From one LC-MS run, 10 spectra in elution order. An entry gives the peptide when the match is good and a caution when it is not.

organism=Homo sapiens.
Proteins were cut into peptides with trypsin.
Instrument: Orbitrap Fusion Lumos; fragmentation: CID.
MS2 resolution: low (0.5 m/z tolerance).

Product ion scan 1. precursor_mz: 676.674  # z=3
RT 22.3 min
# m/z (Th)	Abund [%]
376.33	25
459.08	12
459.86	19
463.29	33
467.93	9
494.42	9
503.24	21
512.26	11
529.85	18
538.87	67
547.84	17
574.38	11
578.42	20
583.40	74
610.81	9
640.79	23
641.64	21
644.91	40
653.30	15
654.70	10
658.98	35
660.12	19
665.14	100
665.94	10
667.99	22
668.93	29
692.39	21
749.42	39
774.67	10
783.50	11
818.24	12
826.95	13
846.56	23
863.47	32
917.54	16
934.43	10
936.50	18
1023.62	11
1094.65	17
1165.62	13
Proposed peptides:
1. [TMT6plex]-IM[Oxidation]SSNSASAANGNDSK[TMT6plex] | very strong
PTMs: a TMT 6/10/11-plex tag on the N-terminus, oxidation on M2 and a TMT 6/10/11-plex tag on K16; Theoretical neutral mass: 2026.9995 Da; Bond coverage: 9 of 15; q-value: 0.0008
Annotation: [(583.40, "b10 2+"), (538.87, "b9-H2O 2+"), (749.42, "y5"), (463.29, "y2"), (863.47, "y6"), (668.93, "b12 2+"), (376.33, "y1"), (640.79, "b11 2+"), (503.24, "y8 2+ or b8-H2O 2+"), (692.39, "y4"), (578.42, "y3"), (936.50, "b7"), (1094.65, "b9"), (547.84, "b9 2+"), (826.95, "b15 2+"), (1165.62, "b10"), (1023.62, "b8"), (783.50, "b14 2+"), (512.26, "b8 2+"), (934.43, "y7"), (467.93, "y7 2+"), (494.42, "y8-H2O 2+")]

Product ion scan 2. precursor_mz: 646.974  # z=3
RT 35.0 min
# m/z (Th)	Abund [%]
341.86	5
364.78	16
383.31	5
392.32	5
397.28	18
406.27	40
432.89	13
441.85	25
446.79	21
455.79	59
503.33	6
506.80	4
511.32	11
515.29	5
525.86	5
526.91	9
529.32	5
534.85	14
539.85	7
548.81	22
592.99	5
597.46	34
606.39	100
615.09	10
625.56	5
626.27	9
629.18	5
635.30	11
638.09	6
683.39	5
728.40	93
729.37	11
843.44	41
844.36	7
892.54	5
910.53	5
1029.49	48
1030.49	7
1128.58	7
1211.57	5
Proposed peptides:
1. [TMT6plex]-GSHN[Deamidated]GQVWDPQC[Carbamidomethyl]APR | strong
PTMs: a TMT 6/10/11-plex tag on the N-terminus, deamidation on N4 and carbamidomethylation on C12; Theoretical neutral mass: 1937.9005 Da; Bond coverage: 8 of 14; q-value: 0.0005
Annotation: [(606.39, "b9 2+"), (728.40, "y6"), (455.79, "b7 2+"), (1029.49, "y8"), (843.44, "y7"), (406.27, "b6 2+"), (597.46, "b9-H2O 2+"), (548.81, "b8 2+"), (446.79, "b7-H2O 2+"), (397.28, "b6-H2O 2+"), (364.78, "y6 2+"), (729.37, "y6 isotope"), (511.32, "b3"), (626.27, "b4"), (1030.49, "y8 isotope"), (844.36, "y7 isotope"), (1128.58, "y9"), (539.85, "b8-H2O 2+"), (503.33, "y4"), (1211.57, "b9"), (892.54, "b7-H2O"), (515.29, "y8 2+"), (683.39, "b5"), (910.53, "b7")]

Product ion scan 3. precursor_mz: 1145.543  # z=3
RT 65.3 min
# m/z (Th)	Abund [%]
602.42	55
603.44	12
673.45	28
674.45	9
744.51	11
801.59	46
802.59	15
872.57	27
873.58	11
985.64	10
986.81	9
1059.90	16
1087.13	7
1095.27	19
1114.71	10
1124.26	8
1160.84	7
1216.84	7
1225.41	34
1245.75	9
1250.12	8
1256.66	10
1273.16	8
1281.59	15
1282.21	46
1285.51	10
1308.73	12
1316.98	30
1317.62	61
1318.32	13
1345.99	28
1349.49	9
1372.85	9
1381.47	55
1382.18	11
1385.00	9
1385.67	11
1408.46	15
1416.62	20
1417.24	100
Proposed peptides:
1. [TMT6plex]-EHASC[Carbamidomethyl]GQTGVENM[Oxidation]QN[Deamidated]TQAMELAGAAPEK[TMT6plex] | very weak
2. [TMT6plex]-EHASC[Carbamidomethyl]GQTGVEN[Deamidated]M[Oxidation]QNTQAMELAGAAPEK[TMT6plex] | very weak
3. [TMT6plex]-EHASC[Carbamidomethyl]GQTGVENM[Oxidation]Q[Deamidated]NTQAMELAGAAPEK[TMT6plex] | very weak
4. [TMT6plex]-EHASC[Carbamidomethyl]GQTGVENM[Oxidation]QNTQ[Deamidated]AMELAGAAPEK[TMT6plex] | very weak
Annotation, taking the likeliest candidate: [(1417.24, "b25 2+"), (1317.62, "b22 2+"), (602.42, "y3"), (1381.47, "b24 2+"), (1282.21, "b21 2+"), (801.59, "y6"), (1225.41, "b20 2+"), (673.45, "y4"), (872.57, "y7"), (1059.90, "b17 2+"), (802.59, "y6 isotope"), (1308.73, "b22-H2O 2+"), (603.44, "y3 isotope"), (744.51, "y5"), (873.58, "y7 isotope"), (1385.67, "b11"), (1256.66, "b10"), (985.64, "y8"), (1114.71, "y9"), (1245.75, "y10"), (674.45, "y4 isotope"), (1372.85, "b24-H2O 2+"), (1273.16, "b21-H2O 2+"), (1160.84, "b19 2+"), (1216.84, "b20-H2O 2+")]

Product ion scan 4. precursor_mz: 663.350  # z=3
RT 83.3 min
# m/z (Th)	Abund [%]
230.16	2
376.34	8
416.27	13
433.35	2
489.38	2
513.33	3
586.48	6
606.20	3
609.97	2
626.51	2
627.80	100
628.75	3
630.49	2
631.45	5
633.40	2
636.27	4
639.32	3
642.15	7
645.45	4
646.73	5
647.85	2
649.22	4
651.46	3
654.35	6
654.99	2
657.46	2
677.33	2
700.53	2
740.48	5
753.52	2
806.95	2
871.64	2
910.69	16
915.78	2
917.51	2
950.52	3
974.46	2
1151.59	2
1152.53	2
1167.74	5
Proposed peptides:
1. [TMT6plex]-EM[Dioxidation]NPALGIDC[Carbamidomethyl]LHK[TMT6plex] | weak
Annotation: [(376.34, "y1"), (636.27, "b3"), (513.33, "y2"), (657.46, "parent-H2O 3+"), (974.46, "b7"), (917.51, "b6")]

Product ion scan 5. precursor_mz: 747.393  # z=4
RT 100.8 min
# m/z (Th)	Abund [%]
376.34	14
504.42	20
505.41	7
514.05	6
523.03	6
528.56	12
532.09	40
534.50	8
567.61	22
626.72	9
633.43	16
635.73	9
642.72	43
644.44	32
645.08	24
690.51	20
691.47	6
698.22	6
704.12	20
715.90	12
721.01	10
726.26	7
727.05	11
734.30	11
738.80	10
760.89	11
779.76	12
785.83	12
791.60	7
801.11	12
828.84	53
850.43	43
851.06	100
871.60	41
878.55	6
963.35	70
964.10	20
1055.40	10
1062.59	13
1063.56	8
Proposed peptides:
1. [TMT6plex]-REN[Deamidated]FC[Carbamidomethyl]NIHVSLVPQPSSTGEQK[TMT6plex] | weak
2. [TMT6plex]-RENFC[Carbamidomethyl]N[Deamidated]IHVSLVPQPSSTGEQK[TMT6plex] | weak
Annotation, taking the likeliest candidate: [(963.35, "b14 2+"), (828.84, "b20 3+"), (642.72, "b14 3+"), (850.43, "b12 2+"), (871.60, "b21 3+"), (532.09, "y8 2+"), (644.44, "y10 2+"), (567.61, "b12 3+"), (690.51, "y4"), (504.42, "y2"), (633.43, "y3"), (376.34, "y1"), (1062.59, "y8"), (801.11, "b11 2+"), (1055.40, "b16 2+"), (534.50, "b11 3+"), (1063.56, "y8 isotope"), (791.60, "y5"), (505.41, "y2 isotope"), (691.47, "y4 isotope"), (878.55, "y6")]

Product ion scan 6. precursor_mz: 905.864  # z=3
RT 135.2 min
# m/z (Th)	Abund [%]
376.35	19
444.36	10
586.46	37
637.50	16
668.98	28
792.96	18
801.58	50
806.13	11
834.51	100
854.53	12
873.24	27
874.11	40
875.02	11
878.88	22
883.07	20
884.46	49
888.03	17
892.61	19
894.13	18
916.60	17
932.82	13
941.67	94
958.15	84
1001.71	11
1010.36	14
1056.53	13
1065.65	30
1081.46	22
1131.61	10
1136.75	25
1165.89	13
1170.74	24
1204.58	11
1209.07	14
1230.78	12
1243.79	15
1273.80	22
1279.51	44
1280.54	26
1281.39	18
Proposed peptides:
1. [TMT6plex]-TISTSDPAEVLVK[TMT6plex]N[Deamidated]SQPIK[TMT6plex] | very strong
PTMs: a TMT 6/10/11-plex tag on the N-terminus, a TMT 6/10/11-plex tag on K13, deamidation on N14 and a TMT 6/10/11-plex tag on K19; Theoretical neutral mass: 2714.5674 Da; Bond coverage: 10 of 18; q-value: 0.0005
Annotation: [(834.51, "b6"), (941.67, "y13 2+"), (958.15, "b14 2+"), (801.58, "y5"), (586.46, "y3"), (1065.65, "b16 2+"), (1136.75, "y17 2+"), (1170.74, "b18 2+"), (1273.80, "y7"), (376.35, "y1"), (792.96, "y10 2+"), (916.60, "y6"), (637.50, "y7 2+"), (932.82, "y13-H2O 2+"), (1230.78, "b10"), (1001.71, "b15 2+"), (1131.61, "b9"), (444.36, "b2")]

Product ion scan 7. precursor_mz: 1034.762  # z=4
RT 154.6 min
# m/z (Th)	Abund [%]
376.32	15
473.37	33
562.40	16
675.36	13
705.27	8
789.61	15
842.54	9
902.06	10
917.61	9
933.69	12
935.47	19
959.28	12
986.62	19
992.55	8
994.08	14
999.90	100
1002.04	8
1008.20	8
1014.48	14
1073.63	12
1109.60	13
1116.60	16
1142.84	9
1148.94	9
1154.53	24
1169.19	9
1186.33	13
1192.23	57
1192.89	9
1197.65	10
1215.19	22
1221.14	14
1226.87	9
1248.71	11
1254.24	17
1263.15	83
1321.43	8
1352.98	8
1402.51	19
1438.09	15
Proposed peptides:
1. [TMT6plex]-NAVSGSEC[Carbamidomethyl]LLSM[Oxidation]VEEGNPHHYFVATQDQNLSVK[TMT6plex] picked at isotope +1 | moderate
2. [TMT6plex]-N[Deamidated]AVSGSEC[Carbamidomethyl]LLSM[Oxidation]VEEGNPHHYFVATQDQNLSVK[TMT6plex] | very weak
Annotation, taking the likeliest candidate: [(1192.23, "b30 3+"), (1154.53, "b29 3+ or y28-NH3 3+"), (935.47, "b23 3+"), (1402.51, "b23 2+"), (1254.24, "b32 3+"), (562.40, "y3"), (1116.60, "b28 3+"), (1438.09, "b24 2+ or y23 2+"), (376.32, "y1"), (789.61, "y5"), (1221.14, "b31 3+"), (675.36, "y4"), (1073.63, "b27 3+"), (959.28, "y23 3+ or b24 3+"), (1197.65, "b20 2+"), (1142.84, "y18 2+"), (917.61, "y6"), (705.27, "y16 3+"), (1352.98, "b22 2+"), (1321.43, "y21 2+"), (992.55, "b25 3+")]

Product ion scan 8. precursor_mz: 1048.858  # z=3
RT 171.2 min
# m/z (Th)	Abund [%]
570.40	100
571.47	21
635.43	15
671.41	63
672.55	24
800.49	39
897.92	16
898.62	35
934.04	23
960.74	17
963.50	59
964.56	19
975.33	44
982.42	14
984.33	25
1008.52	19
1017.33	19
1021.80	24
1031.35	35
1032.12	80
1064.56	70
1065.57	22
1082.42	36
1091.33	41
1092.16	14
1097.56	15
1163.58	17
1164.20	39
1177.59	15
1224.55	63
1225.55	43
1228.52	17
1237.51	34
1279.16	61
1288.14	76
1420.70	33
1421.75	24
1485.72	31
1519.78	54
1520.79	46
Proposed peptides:
1. [TMT6plex]-YNQPFEDTPVVQM[Oxidation]ATLTYETPQGLR picked at isotope +1 | moderate
2. [TMT6plex]-YNQPFEDTPVVQ[Deamidated]M[Oxidation]ATLTYETPQGLR | very weak
Annotation, taking the likeliest candidate: [(570.40, "y5"), (1064.56, "y9"), (1224.55, "b8"), (671.41, "y6"), (963.50, "y8"), (1519.78, "b11"), (1520.79, "b11 isotope"), (1225.55, "b8 isotope"), (1091.33, "b17 2+"), (800.49, "y7"), (1237.51, "b19 2+"), (1420.70, "b10"), (1485.72, "b24 2+"), (984.33, "b15 2+"), (1421.75, "b10 isotope"), (672.55, "y6 isotope"), (1065.57, "y9 isotope"), (571.47, "y5 isotope"), (964.56, "y8 isotope"), (1008.52, "b6"), (960.74, "y17 2+"), (1163.58, "b18-H2O 2+"), (897.92, "b13 2+"), (635.43, "b3"), (1177.59, "y10")]

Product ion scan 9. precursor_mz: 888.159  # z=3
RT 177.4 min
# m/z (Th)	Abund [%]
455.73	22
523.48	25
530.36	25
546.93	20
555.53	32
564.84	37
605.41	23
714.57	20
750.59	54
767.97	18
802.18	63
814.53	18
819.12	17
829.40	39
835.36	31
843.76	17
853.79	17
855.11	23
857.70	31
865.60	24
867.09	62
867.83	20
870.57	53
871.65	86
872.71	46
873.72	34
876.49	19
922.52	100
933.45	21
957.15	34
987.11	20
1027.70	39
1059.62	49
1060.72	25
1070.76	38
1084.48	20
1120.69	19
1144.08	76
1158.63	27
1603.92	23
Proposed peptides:
1. [TMT6plex]-NAALN[Deamidated]TIVTVYNVHGDQVFK[TMT6plex] | moderate
2. [TMT6plex]-N[Deamidated]AALNTIVTVYNVHGDQVFK[TMT6plex] | very weak
Annotation, taking the likeliest candidate: [(922.52, "y6"), (1144.08, "b19 2+"), (750.59, "y4"), (1059.62, "y7"), (1027.70, "b8"), (1070.76, "b18 2+"), (564.84, "b9 2+"), (957.15, "b16 2+"), (1158.63, "y8"), (523.48, "y2"), (1060.72, "y7 isotope"), (530.36, "y7 2+"), (865.60, "y5"), (605.41, "y3-NH3 or b10-H2O 2+"), (1603.92, "b13"), (867.83, "y13 2+"), (714.57, "b5"), (767.97, "y11 2+")]

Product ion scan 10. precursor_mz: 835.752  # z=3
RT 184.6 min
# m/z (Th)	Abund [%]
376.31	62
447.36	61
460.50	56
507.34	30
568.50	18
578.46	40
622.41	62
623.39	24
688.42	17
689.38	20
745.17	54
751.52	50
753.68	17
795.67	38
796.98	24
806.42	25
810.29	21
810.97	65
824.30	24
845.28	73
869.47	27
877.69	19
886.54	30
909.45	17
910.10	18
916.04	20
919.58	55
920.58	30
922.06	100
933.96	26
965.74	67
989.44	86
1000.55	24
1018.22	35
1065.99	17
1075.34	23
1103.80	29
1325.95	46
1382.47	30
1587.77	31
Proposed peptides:
1. EDLNGPFLNQLETDPSLDMK[TMT6plex] | strong
PTMs: a TMT 6/10/11-plex tag on K20; Theoretical neutral mass: 2504.2308 Da; Bond coverage: 9 of 19; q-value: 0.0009
Annotation: [(989.44, "y15 2+"), (622.41, "y3"), (376.31, "y1"), (460.50, "y6 2+"), (919.58, "y6"), (507.34, "y2"), (920.58, "y6 isotope"), (869.47, "b8-NH3"), (623.39, "y3 isotope"), (1000.55, "b9"), (810.29, "y12 2+"), (689.38, "y10 2+"), (568.50, "y8 2+"), (753.68, "y11 2+")]